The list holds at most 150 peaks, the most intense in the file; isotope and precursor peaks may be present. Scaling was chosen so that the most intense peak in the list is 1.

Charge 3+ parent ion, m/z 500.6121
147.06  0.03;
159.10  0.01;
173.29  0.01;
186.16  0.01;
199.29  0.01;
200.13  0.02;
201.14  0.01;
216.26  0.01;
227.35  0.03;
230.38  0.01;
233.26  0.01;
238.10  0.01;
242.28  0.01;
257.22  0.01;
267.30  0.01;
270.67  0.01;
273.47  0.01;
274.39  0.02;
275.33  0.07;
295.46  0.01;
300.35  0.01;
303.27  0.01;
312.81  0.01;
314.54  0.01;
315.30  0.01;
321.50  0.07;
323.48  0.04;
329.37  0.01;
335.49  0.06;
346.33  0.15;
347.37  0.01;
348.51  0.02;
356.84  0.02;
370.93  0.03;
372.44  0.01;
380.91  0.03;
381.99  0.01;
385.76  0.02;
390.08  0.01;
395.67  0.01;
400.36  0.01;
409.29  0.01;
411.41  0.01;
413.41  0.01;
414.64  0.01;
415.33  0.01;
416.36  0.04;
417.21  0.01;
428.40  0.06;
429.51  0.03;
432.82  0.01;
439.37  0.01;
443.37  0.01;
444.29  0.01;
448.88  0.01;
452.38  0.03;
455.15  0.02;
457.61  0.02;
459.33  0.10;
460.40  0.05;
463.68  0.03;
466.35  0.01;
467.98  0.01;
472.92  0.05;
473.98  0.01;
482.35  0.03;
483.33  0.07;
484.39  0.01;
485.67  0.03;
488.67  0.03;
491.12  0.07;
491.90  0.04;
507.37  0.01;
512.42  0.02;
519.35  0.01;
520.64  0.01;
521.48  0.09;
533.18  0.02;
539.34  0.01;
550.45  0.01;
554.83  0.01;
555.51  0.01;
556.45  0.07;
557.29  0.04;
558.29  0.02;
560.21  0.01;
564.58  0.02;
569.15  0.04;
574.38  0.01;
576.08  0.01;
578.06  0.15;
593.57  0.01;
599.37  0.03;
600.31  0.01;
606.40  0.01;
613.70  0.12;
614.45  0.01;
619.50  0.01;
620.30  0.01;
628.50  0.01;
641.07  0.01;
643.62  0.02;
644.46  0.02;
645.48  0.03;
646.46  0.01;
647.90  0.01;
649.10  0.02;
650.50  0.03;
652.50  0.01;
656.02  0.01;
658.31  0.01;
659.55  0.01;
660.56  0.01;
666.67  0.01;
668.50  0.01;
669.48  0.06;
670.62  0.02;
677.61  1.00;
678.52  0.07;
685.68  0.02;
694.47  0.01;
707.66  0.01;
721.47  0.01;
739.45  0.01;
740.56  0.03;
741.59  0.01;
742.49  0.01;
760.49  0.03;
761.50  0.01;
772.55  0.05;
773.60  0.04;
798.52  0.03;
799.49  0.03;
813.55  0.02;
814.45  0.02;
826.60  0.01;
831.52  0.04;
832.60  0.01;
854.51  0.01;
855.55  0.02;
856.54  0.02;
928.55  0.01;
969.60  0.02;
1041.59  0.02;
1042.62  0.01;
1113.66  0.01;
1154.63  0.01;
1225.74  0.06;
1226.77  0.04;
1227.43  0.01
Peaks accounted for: 147.06 = y(1), 275.33 = y(2), 335.49 = b(6)^2+, 346.33 = y(3), 370.93 = b(7)^2+, 380.91 = y(6)^2+, 416.36 = y(7)^2+, 428.40 = b(8)^2+, 459.33 = y(4), 472.92 = y(8)^2+, 521.48 = b(9)^2+, 556.45 = b(5), 578.06 = b(10)^2+, 613.70 = b(11)^2+, 645.48 = y(5), 646.46 = y(5) isotope, 669.48 = b(6), 670.62 = b(6) isotope, 677.61 = b(12)^2+, 740.56 = b(7), 741.59 = b(7) isotope, 760.49 = y(6), 761.50 = y(6) isotope, 813.55 = y(7)-H2O, 831.52 = y(7), 832.60 = y(7) isotope, 1041.59 = b(9), 1042.62 = b(9) isotope, 1225.74 = b(11), 1226.77 = b(11) isotope
Sequence: GKEQIIADWLAKQ - 99%
Molecular formula: C68H110N18O20
Error: +0.1 ppm
Cleavages seen: 8 of 12
Order taken from the database: G1-I5

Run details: Species listed for the study: Bathymodiolus thermophilus and Bathymodiolus azoricus. Sample details: material: gill tissue. The proteins were cleaved with trypsin. Fragment masses are of low resolution, good to about 0.5 m/z.